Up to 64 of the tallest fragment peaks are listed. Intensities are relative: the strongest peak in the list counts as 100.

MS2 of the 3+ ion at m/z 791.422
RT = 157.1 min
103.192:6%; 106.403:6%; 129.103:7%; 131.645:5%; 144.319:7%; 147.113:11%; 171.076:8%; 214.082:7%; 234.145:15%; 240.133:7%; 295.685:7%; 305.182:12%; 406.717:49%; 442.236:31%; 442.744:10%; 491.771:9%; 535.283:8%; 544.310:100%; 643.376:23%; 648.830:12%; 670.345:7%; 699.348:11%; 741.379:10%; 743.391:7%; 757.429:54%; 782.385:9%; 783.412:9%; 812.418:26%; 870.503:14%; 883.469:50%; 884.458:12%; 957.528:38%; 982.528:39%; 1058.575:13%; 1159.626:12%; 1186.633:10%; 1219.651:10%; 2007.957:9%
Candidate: ERAELAAAAVGSSTTSINVPAAASK (high, 99%)
PTMs: none | Chemical formula: C99H170N30O37 | Theoretical neutral mass: 2371.2343 Da | Bonds covered: 15 of 24 | Protein match: Gamma-tubulin complex component 2 (TUBGCP2, Q9BSJ2) | Protein positions: 104-128 | Protein's organism: Homo sapiens
Ion assignments: 147.113 [y1], 234.145 [y2], 305.182 [y3], 544.310 [y6], 643.376 [y7], 757.429 [y8], 870.503 [y9], 957.528 [y10], 1058.575 [y11], 1159.626 [y12], 670.345 [b6], 741.379 [b7], 812.418 [b8], 406.717 [b8 2+], 883.469 [b9], 442.236 [b9 2+], 982.528 [b10], 491.771 [b10 2+], 129.103 [y1-H2O], 648.830 [b14-H2O 2+], 699.348 [b15-H2O 2+], 240.133 [int(PAA)]

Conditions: Taxonomy: Homo sapiens. Sample details: material: colorectal tissue, microdissected cells (FFPE); clinical group: adenoma. Digest: trypsin. Frag. method: HCD.